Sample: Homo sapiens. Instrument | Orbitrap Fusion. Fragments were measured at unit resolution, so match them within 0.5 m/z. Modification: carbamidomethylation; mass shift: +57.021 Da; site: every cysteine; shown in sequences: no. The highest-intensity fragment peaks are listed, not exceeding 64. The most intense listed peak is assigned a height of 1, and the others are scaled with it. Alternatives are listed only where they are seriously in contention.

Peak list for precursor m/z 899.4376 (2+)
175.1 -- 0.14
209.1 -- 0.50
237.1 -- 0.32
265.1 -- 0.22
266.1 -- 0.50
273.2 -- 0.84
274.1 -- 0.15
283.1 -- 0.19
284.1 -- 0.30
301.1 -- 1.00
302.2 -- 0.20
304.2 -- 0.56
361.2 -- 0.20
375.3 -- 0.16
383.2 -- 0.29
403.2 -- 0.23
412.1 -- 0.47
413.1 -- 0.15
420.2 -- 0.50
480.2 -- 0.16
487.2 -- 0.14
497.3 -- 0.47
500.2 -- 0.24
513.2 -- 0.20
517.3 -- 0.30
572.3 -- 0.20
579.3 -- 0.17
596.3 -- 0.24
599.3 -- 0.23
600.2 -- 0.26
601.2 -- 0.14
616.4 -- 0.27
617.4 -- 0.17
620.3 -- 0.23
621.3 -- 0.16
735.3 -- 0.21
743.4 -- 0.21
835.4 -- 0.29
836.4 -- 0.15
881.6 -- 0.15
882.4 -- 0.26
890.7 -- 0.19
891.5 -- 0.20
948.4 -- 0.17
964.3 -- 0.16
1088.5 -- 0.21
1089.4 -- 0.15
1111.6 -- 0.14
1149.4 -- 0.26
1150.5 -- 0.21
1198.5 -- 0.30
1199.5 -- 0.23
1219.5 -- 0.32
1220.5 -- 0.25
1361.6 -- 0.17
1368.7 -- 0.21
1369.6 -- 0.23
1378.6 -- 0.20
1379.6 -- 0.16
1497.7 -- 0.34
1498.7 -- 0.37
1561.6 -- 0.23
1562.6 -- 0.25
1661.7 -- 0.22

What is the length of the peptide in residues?
15 residues.

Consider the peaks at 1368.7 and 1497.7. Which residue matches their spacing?
Between the peaks lies a gap of 129.0, matching glutamate (E), for which the residue mass is 129.0.

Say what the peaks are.
420.2  y3
620.3  y5
735.3  y6
948.4  y8
1111.6  y9
1198.5  y10
1368.7  y12
1497.7  y13
301.1  b2
487.2  b4
600.2  b5
964.3  b8
1378.6  b12
265.1  y2-H2O
266.1  y2-NH3
403.2  y3-NH3
412.1  b3-H2O
1361.6  b12-NH3
1498.7  b13-NH3
273.2  a2
572.3  a5
283.1  y2 or b2-H2O
890.7  precursor-H2O++
413.1  b3-H2O isotope
1199.5  y10 isotope
1379.6  b12 isotope

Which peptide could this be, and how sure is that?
{"HYEGLSYNVDSLHQK[+8.0142]": 0.99}

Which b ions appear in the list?
b2, b4, b5, b8 and b12.

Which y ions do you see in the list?
y3, y5, y6, y8, y9, y10, y12 and y13.